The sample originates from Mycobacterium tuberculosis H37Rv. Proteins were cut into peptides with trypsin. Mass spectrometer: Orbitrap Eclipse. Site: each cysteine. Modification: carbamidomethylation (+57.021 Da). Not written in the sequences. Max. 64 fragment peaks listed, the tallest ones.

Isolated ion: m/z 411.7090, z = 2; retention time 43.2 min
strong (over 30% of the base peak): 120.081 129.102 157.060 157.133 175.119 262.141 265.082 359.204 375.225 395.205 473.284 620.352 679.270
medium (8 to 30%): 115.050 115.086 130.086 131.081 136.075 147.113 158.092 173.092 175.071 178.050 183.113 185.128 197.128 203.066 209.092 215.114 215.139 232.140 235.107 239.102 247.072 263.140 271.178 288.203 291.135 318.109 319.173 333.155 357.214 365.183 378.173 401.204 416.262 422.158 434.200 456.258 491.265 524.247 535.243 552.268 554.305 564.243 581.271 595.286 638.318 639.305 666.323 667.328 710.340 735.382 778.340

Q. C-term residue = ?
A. Arginine (R).

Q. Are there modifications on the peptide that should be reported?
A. No reportable modification.

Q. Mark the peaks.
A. 175.119 [y1+] | 288.203 [y2+] | 416.262 [y3+] | 473.284 [y4+] | 620.352 [y5+] | 735.382 [y6+] | 203.066 [b2+] | 158.092 [y1-NH3+] | 271.178 [y2-NH3+] | 456.258 [y4-NH3+] | 175.071 [a2+] | 333.155 [int(FGQ)] | 120.081 [immonium F]

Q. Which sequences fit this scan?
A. SDFGQIR
Match probability: 99%
Could also be: -
Further peaks fit a co-eluting peptide: VKEPIAAEYGR/3 at m/z 411.56, with 232.140 [y2+] | 357.214 [b3+] | 395.205 [y3+] | 524.247 [y4+] | 595.286 [y5+] | 666.323 [y6+]